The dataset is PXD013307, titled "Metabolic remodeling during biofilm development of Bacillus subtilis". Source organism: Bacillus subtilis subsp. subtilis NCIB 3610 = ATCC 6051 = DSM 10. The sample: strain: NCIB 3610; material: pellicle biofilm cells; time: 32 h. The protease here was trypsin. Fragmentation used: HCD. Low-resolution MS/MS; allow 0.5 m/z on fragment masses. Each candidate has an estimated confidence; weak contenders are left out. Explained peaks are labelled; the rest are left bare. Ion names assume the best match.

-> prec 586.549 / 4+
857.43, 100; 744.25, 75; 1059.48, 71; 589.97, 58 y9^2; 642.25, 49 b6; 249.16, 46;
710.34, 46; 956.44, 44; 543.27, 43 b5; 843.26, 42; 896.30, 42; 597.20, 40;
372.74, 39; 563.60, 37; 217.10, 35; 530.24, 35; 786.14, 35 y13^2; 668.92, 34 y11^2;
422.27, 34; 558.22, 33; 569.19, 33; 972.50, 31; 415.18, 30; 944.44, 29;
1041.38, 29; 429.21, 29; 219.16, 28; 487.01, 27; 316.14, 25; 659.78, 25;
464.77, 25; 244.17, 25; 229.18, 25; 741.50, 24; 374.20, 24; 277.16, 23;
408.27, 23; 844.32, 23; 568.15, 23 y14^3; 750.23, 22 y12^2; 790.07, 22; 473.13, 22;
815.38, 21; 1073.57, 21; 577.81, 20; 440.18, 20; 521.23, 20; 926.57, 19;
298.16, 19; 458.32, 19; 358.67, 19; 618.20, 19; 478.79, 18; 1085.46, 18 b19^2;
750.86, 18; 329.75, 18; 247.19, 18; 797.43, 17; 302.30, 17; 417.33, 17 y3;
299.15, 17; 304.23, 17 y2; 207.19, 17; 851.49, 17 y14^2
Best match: KMGLLVMAYGTPYKEEDIER
Posterior probability: 99%
Next best: -
PTMs: none
Monoisotopic mass: 2342.1650 Da
Share of listed intensity explained: 17%
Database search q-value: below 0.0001
Observed mass: 2342.167 Da